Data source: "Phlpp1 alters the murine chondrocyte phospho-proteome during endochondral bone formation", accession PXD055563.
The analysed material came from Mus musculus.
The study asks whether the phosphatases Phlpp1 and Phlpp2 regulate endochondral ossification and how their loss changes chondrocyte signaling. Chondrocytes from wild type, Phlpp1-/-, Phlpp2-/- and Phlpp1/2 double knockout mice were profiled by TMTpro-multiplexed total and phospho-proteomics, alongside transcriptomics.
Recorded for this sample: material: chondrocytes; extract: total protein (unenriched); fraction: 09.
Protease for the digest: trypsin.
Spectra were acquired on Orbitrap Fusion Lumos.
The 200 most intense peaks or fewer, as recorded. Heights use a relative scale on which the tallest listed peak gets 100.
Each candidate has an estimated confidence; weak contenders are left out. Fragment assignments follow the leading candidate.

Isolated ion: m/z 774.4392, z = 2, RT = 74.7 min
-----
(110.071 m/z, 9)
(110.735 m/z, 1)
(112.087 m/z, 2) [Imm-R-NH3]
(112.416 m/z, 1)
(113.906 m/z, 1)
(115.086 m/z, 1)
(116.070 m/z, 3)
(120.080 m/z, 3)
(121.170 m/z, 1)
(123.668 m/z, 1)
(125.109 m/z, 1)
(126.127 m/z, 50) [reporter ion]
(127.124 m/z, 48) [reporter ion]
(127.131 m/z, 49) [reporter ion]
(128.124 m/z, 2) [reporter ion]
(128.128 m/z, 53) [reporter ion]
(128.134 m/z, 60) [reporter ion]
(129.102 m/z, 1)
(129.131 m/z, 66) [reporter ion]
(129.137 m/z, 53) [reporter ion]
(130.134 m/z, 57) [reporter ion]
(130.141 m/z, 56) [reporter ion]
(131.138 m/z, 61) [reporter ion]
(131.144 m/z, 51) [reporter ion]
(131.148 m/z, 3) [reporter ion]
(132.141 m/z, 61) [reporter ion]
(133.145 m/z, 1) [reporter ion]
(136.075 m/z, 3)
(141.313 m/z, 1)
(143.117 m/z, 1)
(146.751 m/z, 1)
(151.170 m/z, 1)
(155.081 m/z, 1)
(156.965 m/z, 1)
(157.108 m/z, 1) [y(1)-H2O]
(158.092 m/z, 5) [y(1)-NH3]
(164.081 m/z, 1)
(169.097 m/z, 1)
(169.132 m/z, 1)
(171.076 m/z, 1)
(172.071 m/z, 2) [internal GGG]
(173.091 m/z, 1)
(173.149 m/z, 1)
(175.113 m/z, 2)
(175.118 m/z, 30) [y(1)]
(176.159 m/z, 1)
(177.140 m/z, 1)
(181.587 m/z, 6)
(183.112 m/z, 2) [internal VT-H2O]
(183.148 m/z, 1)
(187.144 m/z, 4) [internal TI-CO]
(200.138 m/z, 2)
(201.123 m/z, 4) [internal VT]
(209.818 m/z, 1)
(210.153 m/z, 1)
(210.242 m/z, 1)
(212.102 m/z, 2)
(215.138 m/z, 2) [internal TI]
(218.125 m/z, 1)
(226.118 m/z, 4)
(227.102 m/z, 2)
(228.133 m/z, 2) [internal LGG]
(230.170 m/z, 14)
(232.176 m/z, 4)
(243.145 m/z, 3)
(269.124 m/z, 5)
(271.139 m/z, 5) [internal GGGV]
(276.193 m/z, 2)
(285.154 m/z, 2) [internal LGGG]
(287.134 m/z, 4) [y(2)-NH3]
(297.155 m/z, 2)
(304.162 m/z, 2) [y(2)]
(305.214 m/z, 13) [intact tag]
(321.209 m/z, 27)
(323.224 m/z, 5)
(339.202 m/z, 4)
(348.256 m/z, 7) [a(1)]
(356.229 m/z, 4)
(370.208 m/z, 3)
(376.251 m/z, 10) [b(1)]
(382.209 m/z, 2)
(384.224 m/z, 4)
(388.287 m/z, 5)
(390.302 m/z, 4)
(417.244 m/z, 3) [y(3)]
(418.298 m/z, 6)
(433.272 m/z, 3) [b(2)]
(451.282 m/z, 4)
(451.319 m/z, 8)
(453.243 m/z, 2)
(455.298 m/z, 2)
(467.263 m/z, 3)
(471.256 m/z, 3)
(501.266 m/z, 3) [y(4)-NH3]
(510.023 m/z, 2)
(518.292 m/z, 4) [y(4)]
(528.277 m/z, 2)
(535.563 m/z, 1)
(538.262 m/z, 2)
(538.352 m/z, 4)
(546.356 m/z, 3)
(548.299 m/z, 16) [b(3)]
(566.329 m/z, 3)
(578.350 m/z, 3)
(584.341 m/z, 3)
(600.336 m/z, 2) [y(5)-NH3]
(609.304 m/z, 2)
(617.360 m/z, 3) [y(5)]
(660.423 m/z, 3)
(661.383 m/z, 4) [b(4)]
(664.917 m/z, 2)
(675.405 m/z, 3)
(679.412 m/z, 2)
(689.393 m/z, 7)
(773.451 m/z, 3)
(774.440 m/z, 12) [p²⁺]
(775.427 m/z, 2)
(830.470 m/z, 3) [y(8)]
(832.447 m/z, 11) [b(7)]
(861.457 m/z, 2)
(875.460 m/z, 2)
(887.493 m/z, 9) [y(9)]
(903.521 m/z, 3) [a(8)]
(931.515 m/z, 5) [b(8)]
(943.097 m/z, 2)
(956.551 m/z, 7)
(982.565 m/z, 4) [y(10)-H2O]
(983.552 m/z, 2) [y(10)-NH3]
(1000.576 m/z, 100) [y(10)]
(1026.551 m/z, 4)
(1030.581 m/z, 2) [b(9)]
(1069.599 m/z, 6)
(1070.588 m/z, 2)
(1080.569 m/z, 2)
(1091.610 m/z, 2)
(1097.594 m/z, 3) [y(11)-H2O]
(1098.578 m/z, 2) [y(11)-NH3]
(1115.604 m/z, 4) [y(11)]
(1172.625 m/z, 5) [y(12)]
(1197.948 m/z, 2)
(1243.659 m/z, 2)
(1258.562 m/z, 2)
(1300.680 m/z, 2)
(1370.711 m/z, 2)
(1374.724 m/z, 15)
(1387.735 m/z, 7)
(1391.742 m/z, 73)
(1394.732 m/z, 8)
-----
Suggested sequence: [TMTpro]-AGN[Deamidated]LGGGVVTIER
Match confidence: 0.99
Formula: C60[13C]7H115N17[15N]2O22; Theoretical neutral mass: 1546.8640 Da; Precursor error: -0.1 ppm; Bond coverage: 11 of 12; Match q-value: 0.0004; From protein: Large ribosomal subunit protein eL22 (Rpl22, P67984); Location: 53-65